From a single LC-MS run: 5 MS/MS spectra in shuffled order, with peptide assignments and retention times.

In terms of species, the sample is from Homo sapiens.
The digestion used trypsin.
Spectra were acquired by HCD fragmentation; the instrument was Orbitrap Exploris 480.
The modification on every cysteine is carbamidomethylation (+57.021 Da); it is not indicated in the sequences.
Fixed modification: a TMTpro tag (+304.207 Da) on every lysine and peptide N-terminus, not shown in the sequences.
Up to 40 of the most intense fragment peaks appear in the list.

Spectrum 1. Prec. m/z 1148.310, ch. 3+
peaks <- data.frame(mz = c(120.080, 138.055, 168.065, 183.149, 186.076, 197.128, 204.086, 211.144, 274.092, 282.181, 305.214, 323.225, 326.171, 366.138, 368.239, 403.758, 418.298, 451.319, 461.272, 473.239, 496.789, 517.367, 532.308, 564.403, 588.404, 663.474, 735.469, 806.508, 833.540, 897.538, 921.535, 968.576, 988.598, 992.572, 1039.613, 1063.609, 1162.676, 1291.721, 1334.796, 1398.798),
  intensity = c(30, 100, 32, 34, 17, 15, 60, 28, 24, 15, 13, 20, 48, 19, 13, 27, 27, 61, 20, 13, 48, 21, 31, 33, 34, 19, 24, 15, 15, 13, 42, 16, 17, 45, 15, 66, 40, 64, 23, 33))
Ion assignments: 451.319 is y1 +K, 564.403 is y2 +L, 663.474 is y3 +V, 897.538 is y5 +SM[Oxidation], 968.576 is y6 +A, 1039.613 is y7 +A, 1398.798 is y10 +PVY, 418.298 is b1 +I, 517.367 is b2 +V, 588.404 is b3 +A, 735.469 is b4 +F, 806.508 is b5 +A, 921.535 is b6 +D, 992.572 is b7 +A, 1063.609 is b8 +A, 1162.676 is b9 +V, 1291.721 is b10 +E, 833.540 is y5-CH4SO, 1334.796 is y10-CH4SO, 183.149 is int(PI-CO), 197.128 is int(PV), 211.144 is int(PI), 282.181 is int(PIA), 326.171 is int(VEP), 473.239 is int(PIDF), 120.080 is imm(F), 305.214 is whole tag
Peptide candidates: {"IVAFADAAVEPIDFPIAPVYAASM[Oxidation]VLK": "99%"}
tR = 106.2 min

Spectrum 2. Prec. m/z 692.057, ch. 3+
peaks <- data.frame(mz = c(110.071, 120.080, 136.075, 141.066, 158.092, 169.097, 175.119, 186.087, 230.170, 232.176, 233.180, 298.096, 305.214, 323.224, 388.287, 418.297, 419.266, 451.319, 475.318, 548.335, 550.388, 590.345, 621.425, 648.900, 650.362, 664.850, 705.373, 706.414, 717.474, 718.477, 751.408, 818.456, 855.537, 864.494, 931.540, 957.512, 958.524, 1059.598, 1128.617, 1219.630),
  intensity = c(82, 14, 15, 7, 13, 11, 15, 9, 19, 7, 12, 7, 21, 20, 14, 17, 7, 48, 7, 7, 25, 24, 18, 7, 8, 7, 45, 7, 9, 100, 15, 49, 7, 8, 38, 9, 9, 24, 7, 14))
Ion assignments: 451.319 is y1 +K, 550.388 is y2 +V, 621.425 is y3 +A, 718.477 is y4 +P, 855.537 is y5 +H, 418.297 is b1 +L, 475.318 is b2 +G, 590.345 is b3 +D, 705.373 is b4 +D, 818.456 is b5 +L, 931.540 is b6 +L, 1059.598 is b7 +Q, 1219.630 is b8 +C, 169.097 is int(PA), 298.096 is int(CH), 110.071 is imm(H), 305.214 is whole tag
Peptide candidates: {"LGDDLLQCHPAVK": "99%"}
tR = 74.0 min

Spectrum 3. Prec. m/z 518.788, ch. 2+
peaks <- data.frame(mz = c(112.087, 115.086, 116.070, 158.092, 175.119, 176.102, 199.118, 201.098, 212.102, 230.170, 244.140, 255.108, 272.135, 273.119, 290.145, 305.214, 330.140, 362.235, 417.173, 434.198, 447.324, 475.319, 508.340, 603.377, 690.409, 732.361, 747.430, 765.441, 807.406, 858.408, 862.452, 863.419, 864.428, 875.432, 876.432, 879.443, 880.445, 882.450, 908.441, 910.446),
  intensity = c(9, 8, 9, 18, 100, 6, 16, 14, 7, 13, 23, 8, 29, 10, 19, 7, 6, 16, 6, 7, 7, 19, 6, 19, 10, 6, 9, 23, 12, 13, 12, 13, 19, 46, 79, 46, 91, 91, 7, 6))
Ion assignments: 175.119 is y1 +R, 290.145 is y2 +D, 434.198 is y4 +SG, 362.235 is b1 +G, 475.319 is b2 +L, 603.377 is b3 +Q, 690.409 is b4 +S, 747.430 is b5 +G, 862.452 is b6 +D, 158.092 is y1-NH3, 272.135 is y2-H2O, 273.119 is y2-NH3, 330.140 is y3-NH3, 417.173 is y4-NH3, 447.324 is a2, 112.087 is imm(R-NH3), 305.214 is whole tag
Peptide candidates: {"GLQSGDR": "99%"}
tR = 24.4 min

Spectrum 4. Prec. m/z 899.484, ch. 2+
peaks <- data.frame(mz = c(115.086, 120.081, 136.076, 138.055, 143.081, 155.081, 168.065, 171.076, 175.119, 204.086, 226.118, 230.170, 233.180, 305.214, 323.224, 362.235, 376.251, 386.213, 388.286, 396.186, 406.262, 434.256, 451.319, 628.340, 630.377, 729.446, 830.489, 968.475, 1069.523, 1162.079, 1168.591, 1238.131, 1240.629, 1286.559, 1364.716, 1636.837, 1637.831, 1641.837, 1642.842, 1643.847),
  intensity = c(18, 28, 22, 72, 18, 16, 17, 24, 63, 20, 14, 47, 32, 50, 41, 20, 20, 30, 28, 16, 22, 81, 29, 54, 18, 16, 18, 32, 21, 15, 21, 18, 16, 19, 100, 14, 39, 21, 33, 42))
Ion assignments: 175.119 is y1 +R, 386.213 is y4 +GPG, 628.340 is y6 +LE, 968.475 is y9 +PQD, 1069.523 is y10 +T, 1168.591 is y11 +V, 1364.716 is y13 +PV, 434.256 is b1 +E, 630.377 is b3 +PV, 729.446 is b4 +V, 830.489 is b5 +T, 406.262 is a1, 305.214 is whole tag
Peptide candidates: {"EPVVTPQDLEGPGR": "99%"}
tR = 69.5 min

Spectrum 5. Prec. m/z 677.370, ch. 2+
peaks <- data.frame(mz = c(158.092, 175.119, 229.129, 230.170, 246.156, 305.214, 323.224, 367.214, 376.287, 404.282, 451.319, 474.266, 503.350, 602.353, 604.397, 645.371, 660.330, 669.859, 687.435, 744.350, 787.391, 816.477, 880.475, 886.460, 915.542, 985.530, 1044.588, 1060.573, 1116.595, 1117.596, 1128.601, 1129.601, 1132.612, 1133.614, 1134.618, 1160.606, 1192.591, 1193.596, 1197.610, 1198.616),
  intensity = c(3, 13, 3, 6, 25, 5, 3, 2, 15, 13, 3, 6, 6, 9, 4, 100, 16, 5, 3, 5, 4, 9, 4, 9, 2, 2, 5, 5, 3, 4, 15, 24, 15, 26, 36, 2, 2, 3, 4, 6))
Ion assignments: 175.119 is y1 +R, 246.156 is y2 +A, 474.266 is y4 +VE, 404.282 is b1 +V, 503.350 is b2 +V, 604.397 is b3 +T, 880.475 is b5 +M[Oxidation]E, 158.092 is y1-NH3, 229.129 is y2-NH3, 787.391 is y7-CH4SO, 886.460 is y8-CH4SO, 687.435 is b4-CH4SO, 816.477 is b5-CH4SO, 915.542 is b6-CH4SO, 1044.588 is b7-CH4SO, 376.287 is a1, 645.371 is precursor-CH4SO 2+, 305.214 is whole tag
Peptide candidates: {"VVTM[Oxidation]EVEAR": "99%"}
tR = 44.6 min